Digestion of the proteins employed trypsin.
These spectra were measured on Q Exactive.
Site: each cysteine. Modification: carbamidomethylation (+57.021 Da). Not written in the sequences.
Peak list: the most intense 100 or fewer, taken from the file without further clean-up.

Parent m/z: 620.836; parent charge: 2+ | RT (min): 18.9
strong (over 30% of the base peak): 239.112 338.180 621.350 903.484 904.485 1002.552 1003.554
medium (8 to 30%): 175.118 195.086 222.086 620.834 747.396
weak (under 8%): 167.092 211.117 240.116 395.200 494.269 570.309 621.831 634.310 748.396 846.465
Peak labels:
- y1 +R, 175.118
- y5, 634.310
- y6 +L, 747.396
- y7 +V, 846.465
- y8 +G, 903.484
- y9 +V, 1002.552
- y10^2 +H, 570.309
- b2 +TH, 239.112
- b3 +V, 338.180
- b4 +G, 395.200
- b5 +V, 494.269
- a2, 211.117
- prec^2, 620.834
- b2 13C, 240.116
- y6 13C, 748.396
- y8 13C, 904.485
- y9 13C, 1003.554
Top hit: THVGVLTEQTR
Match confidence: 0.99
Modified residues: none | Chemical formula: C52H89N17O18 | Bond coverage: 7 of 10 | Neutral mass: 1239.657 Da | Residues the ladder does not order: T7-T10